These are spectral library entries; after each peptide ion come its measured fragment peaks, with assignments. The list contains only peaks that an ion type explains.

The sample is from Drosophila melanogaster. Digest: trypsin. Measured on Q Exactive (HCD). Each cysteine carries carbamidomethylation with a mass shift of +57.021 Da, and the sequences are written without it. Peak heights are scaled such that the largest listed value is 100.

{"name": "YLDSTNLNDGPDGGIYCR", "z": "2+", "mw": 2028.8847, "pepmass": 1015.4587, "peaks": {"136.076": [87, "Y immonium"],"175.119": [28, "y1"],"198.087": [12, "int TN-H2O"],"216.097": [23, "int TN"],"249.159": [59, "a2"],"277.154": [24, "b2"],"318.123": [14, "y2-NH3"],"335.148": [16, "y2"],"392.179": [12, "b3"],"498.212": [30, "y3"],"725.340": [100, "y6"],"937.421": [18, "y8"],"994.440": [87, "y9"],"1109.452": [25, "y10"],"1223.504": [12, "y11"],"1224.513": [14, "y11 13C"],"1450.658": [12, "y13"]}}
Assignment confidence: 0.90

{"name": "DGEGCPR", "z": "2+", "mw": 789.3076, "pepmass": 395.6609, "peaks": {"102.056": [42, "E immonium"],"112.087": [6, "R-NH3 immonium"],"133.043": [15, "C(cam) immonium"],"145.061": [34, "a2"],"155.046": [10, "b2-H2O"],"158.093": [11, "y1-NH3"],"159.077": [12, "int GE-CO"],"169.061": [8, "int GE-H2O"],"173.056": [26, "b2"],"175.119": [41, "y1"],"187.072": [12, "int GE"],"218.060": [8, "int GC"],"254.160": [3, "y2-H2O"],"255.146": [65, "y2-NH3"],"272.172": [72, "y2"],"284.091": [2, "b3-H2O"],"415.176": [5, "y3-NH3"],"432.202": [12, "y3"],"489.225": [100, "y4"],"600.259": [11, "y5-H2O"],"618.269": [15, "y5"],"675.288": [6, "y6"]}}
Assignment confidence: 0.99

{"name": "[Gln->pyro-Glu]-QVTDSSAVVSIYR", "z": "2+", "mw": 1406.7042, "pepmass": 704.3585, "peaks": {"101.071": [15, "Q immonium"],"136.076": [68, "Y immonium"],"158.092": [28, "y1-NH3"],"173.128": [19, "int VT-CO"],"175.119": [100, "y1"],"183.113": [74, "a2"],"189.087": [13, "int TD-CO"],"199.071": [20, "int TD-H2O"],"201.123": [40, "int VT"],"203.066": [26, "int DS"],"211.108": [27, "b2"],"217.082": [61, "int TD"],"258.145": [15, "int SAV"],"286.103": [31, "int TDS-H2O"],"294.142": [17, "b3-H2O"],"304.114": [26, "int TDS"],"312.155": [45, "b3"],"321.154": [44, "y2-NH3"],"338.183": [32, "y2"],"409.173": [29, "b4-H2O"],"427.182": [53, "b4"],"514.214": [28, "b5"],"538.297": [66, "y4"],"637.369": [73, "y5"],"736.438": [56, "y6"],"807.471": [51, "y7"],"894.510": [51, "y8"],"981.536": [35, "y9"]}}
Assignment confidence: 0.99

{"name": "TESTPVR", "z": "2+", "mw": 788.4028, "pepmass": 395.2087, "peaks": {"102.055": [17, "E immonium"],"112.087": [6, "R-NH3 immonium"],"158.093": [18, "y1-NH3"],"175.119": [100, "y1"],"203.103": [87, "a2"],"228.135": [5, "y4-NH3++"],"231.098": [19, "b2"],"257.160": [7, "y2-NH3"],"300.118": [6, "b3-H2O"],"354.213": [43, "y3-NH3"],"371.240": [40, "y3"],"472.288": [10, "y4"],"541.309": [6, "y5-H2O"],"559.320": [90, "y5"],"688.363": [9, "y6"]}}
Assignment confidence: 0.99